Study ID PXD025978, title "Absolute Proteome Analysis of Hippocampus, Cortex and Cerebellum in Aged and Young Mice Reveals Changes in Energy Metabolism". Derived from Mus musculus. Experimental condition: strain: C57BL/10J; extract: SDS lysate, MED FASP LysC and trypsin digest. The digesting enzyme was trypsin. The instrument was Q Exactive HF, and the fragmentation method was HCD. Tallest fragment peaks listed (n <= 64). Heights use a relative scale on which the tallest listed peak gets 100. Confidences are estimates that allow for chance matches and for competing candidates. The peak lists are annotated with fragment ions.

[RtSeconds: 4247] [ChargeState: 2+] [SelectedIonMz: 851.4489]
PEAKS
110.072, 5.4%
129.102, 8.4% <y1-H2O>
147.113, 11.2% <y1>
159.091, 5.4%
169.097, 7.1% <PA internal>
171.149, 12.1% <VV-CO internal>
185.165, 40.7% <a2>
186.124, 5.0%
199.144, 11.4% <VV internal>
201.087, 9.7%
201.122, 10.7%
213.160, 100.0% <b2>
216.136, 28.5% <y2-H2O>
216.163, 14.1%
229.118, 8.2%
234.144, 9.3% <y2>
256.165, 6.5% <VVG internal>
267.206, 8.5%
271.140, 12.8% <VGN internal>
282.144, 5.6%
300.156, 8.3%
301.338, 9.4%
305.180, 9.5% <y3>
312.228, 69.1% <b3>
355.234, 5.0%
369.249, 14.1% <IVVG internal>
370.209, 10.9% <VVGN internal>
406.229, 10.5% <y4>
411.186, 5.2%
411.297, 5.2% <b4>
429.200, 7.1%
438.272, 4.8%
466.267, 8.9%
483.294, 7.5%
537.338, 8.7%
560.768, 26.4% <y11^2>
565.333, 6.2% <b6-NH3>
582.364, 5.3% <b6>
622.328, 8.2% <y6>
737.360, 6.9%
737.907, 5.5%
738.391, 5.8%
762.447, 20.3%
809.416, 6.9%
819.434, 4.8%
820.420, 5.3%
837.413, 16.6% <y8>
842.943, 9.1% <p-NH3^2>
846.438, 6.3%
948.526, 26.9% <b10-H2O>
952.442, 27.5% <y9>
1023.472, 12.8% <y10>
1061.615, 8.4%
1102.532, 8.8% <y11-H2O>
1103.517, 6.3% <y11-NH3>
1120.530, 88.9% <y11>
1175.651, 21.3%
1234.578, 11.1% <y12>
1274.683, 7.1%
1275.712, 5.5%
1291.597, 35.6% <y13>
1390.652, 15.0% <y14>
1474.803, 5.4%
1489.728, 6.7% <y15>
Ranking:
#1 VIVVGNPAN[Deamidated]TNCLTASK (0.90)
#2 VIVVGNPANTN[Deamidated]CLTASK (0.10)
The peaks do not settle the modification site.
Modified residues: deamidation on N9 | Chemical formula: C72H124N20O25S | Share of listed intensity explained: 73% | Cleavages seen: 13 of 16 | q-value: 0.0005 | Protein: Malate dehydrogenase, cytoplasmic (Mdh1, P14152) | Protein's organism: Mus musculus | Order not shown by the fragments: V1-I2, T10-N11, C12-L13